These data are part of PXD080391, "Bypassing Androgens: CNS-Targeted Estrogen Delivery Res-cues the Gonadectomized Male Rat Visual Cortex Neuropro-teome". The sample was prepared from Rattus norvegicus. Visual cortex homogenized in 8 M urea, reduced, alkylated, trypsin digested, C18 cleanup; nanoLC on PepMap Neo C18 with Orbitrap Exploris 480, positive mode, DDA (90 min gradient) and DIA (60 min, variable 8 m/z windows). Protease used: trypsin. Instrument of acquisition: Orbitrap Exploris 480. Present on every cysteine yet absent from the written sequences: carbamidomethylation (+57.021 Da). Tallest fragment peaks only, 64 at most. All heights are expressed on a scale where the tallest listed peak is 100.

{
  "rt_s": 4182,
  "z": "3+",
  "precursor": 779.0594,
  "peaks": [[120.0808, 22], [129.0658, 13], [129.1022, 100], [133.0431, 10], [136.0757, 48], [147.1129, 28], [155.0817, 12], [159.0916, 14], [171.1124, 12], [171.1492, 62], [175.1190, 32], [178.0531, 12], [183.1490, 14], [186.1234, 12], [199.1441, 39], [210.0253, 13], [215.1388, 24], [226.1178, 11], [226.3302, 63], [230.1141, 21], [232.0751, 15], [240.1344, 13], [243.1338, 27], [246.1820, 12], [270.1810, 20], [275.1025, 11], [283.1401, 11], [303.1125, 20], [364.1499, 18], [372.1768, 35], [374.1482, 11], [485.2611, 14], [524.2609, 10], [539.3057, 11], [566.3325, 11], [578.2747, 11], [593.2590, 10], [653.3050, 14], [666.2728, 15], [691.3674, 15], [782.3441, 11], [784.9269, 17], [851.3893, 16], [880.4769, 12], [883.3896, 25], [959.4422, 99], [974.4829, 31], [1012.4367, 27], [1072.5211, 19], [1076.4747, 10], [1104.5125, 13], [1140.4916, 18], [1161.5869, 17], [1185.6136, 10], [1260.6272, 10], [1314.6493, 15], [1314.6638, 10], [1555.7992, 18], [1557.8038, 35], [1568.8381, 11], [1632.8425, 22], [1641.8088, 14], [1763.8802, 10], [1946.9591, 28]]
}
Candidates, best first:
* VVAACAMPVM(ox)KGWNILTNSEK	0.85
Modifications: oxidation on M10
Elemental formula: C101H167N27O30S3
Calculated monoisotopic mass: 2334.1534 Da
Precursor mass error: +1.3 ppm
Matched intensity: 28%
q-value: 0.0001
Organism: Rattus norvegicus
Observed mass: 2334.156 Da
Residues whose order the peaks leave open: A4-A6, P8-K11, G12-I15, T17-E20
Ions assigned: 129.1022 [y1-H2O], 133.0431 [Imm-C(cam)], 147.1129 [y1], 159.0916 [Imm-W], 171.1492 [a2], 199.1441 [b2], 230.1141 [y4-H2O++], 270.1810 [b3], 578.2747 [y5], 691.3674 [y6], 1161.5869 [y10], 1568.8381 [y14-CH4SO], 1632.8425 [y14], 1763.8802 [y15]
Probably co-isolated: ELEIIPLQRDDES/2 at m/z 778.89, with 243.1338 [b2], 372.1768 [b3], 485.2611 [b4], 959.4422 [y8], 1072.5211 [y9], 1185.6136 [y10], 1314.6493 [y11]